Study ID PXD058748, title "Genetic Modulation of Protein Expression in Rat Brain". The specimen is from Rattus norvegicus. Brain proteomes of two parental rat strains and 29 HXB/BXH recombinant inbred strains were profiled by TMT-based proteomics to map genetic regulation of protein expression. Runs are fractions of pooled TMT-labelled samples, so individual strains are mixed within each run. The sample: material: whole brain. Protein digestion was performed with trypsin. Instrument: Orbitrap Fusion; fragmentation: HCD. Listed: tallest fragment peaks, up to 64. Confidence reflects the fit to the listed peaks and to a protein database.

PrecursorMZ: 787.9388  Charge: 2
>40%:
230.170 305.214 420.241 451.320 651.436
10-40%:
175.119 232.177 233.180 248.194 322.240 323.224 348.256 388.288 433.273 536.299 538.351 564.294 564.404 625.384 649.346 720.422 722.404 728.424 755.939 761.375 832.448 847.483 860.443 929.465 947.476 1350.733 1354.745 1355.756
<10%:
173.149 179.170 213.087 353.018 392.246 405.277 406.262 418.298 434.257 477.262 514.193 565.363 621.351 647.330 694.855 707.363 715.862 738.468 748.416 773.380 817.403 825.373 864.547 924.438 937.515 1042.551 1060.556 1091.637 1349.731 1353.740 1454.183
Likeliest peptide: [TMTpro]-DGSM[Oxidation]NVSLK[TMTpro] (confidence 99%)
Modifications: a TMTpro tag on the N-terminus, oxidation on M4 and a TMTpro tag on K9 | Precursor error: -0.0 ppm | Intensity explained: 47% | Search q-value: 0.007 | Protein: Vacuolar protein sorting 13 homolog C (Vps13c, A0A8I5ZMR7) | Organism: Rattus norvegicus
Fragment matches:
y1	451.320
y3	651.436
b1	420.241
cleaved tag	305.214
b5-CH4SO	761.375
b6-CH4SO	860.443
b7-CH4SO	947.476
p-CH4SO++	755.939
y2	564.404
b3	564.294
a3	536.299
b6	924.438
a1	392.246
y8-CH4SO	1091.637
b5	825.373
y5	864.547
b4-CH4SO	647.330
b8-CH4SO	1060.556
b2	477.262
Probable co-eluting peptide: [TMTpro]-EGGTVVYGGK[TMTpro] (2+, m/z 787.96): y3 565.363, b4 649.346, y4 728.424, b5 748.416, b6 847.483